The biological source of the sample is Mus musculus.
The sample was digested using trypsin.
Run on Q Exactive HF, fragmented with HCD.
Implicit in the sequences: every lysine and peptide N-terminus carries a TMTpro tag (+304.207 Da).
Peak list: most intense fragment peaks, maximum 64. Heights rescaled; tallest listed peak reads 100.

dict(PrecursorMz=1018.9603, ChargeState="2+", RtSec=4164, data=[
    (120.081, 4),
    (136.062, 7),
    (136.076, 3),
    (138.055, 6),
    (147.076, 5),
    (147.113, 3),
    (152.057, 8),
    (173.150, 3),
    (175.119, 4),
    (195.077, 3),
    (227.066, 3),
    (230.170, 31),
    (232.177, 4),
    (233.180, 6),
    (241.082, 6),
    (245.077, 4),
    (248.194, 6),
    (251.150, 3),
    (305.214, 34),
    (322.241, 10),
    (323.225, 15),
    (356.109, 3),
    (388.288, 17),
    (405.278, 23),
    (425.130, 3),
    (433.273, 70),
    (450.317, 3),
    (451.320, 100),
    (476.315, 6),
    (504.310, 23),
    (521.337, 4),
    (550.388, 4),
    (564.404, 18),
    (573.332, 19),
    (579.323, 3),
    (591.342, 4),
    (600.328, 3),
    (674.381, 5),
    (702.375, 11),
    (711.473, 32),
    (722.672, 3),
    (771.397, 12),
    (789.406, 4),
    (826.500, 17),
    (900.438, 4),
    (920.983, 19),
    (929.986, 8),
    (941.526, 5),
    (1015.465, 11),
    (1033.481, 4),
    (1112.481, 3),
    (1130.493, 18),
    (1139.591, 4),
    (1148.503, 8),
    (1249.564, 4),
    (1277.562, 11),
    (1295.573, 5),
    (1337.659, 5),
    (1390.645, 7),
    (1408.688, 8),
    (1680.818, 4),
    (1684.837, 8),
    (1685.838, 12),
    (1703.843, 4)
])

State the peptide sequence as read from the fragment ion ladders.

Precursor m/z 1018.9603 at 2+ works out to 2035.906 Da neutral mass.

y ions read from the C-terminal end; the starting point is water plus a proton (19.018):
y1 451.320: +432.302 = K(+304.21)
y2 564.404: +113.084 = L/I
y3 711.473: +147.069 = F
y4 826.500: +115.027 = D
y5 941.526: +115.026 = D
From: last y ion; to: whole peptide (MH+); difference: 1095.39 = an unread stretch

b series, reading in from the N-terminus, initial value a proton (1.007):
b1 433.273: +432.266 = Q with the terminal +304.21
b2 504.310: +71.037 = A

From b 504.310, y 941.526 and the neutral mass: 592.08 = an unread stretch

Putting the steps together: QA[592.08]DDFLK. This is not a full sequence. L is written for L/I.

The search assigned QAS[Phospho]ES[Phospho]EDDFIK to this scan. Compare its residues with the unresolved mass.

S[Phospho]ES[Phospho]E accounts for the 592.08 gap (calc. 592.082).
Whole peptide: calculated 2035.904 Da, measured 2035.906.

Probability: 99%
Ions assigned:
F immonium 120.08
int ED-H2O 227.07
int ED 245.08
intact tag 305.21
a(1) 405.28
b(1) 433.27
y(1) 451.32
a(2) 476.32
b(2) 504.31
y(2) 564.40
b(3)-H3PO4 573.33
b(4)-H3PO4 702.38
y(3) 711.47
y(4) 826.50
y(5) 941.53
y(7)-H3PO4 1139.59